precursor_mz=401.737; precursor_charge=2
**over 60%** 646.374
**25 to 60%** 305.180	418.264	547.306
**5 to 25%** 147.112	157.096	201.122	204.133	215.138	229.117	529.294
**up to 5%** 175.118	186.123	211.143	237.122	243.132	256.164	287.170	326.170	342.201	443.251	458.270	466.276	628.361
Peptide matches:
#1 GVVEITGK	near certain, 99%
Modifications: none | Chemical formula: C35H63N9O12 | Calculated monoisotopic mass: 801.4596 Da | Intensity explained: 95% | Bond coverage: 6 of 7 | Species: Homo sapiens | Termini: one end was not made by the enzyme | Residues the ladder does not order: G1-V2
Ion assignments: y1 = 147.112, y2 = 204.133, y3 = 305.180, y4 = 418.264, y5 = 547.306, y6 = 646.374, b2 = 157.096, b3 = 256.164, y2-H2O = 186.123, y3-H2O = 287.170, y4-NH3 2+ = 201.122, y5-H2O = 529.294, y6-H2O = 628.361, internal-IT = 215.138, internal-VE = 229.117, internal-EI = 243.132, internal-VEI = 342.201, internal-VEIT = 443.251

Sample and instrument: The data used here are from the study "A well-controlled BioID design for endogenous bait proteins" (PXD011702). The sample originates from Homo sapiens. The sample: strain: HCT116; material: cells; treatment: doxorubicin and biotin; dose: doxorubicin 1 µM; biotin 50 µM; time: 24 h; medium: McCoy's 5A with dialyzed FBS; extract: streptavidin enrichment of biotinylated proteins. Proteins were subjected to digestion with trypsin. For these measurements the instrument was Q Exactive. The peak lists were processed by MaxQuant, which moves fragments of known charge to their 1+ m/z.